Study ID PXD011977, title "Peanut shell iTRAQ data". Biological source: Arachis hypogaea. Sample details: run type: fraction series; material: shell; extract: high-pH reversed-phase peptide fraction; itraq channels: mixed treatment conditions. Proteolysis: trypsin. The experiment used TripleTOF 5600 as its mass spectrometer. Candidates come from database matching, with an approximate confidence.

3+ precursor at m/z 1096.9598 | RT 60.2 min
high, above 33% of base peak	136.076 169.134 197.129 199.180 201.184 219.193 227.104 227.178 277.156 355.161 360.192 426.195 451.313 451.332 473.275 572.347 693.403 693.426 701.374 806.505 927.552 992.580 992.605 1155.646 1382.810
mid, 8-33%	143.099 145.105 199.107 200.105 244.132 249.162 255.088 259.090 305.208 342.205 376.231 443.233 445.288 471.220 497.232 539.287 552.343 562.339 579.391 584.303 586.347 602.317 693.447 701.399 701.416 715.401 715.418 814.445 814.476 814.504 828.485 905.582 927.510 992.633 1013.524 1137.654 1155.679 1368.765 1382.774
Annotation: 136.076: imm. Y; 199.180: a2+; 227.178: b2+; 342.205: int LVE; 355.161: int PEQ; 360.192: int PVY; 451.313: y1+; 473.275: int PVYL; 539.287: int PEQAL; 552.343: b5+; 572.347: int PVYLV; 693.426: y3+; 715.401: b6+; 806.505: y4+; 828.485: b7+; 905.582: y5+; 927.552: b8+; 992.605: y6+; 1137.654: y7-H2O+; 1155.679: y7+; 1368.765: b12+; 1382.810: y10+
Candidates:
* LLEPVYLVEIQAPEQALGGIYSVLNQK[iTRAQ8plex] [99%]
Modified residues: an iTRAQ 8-plex tag on K27
Formula: C145[13C]7H246N35[15N]O44
Precursor error: +7.7 ppm
Backbone bonds with an ion: 13 of 26
Precursor neutral mass: 3287.858 Da
Residues whose order the peaks leave open: E3-V5, E9-A12, P13-L17, G18-I20, N25-Q26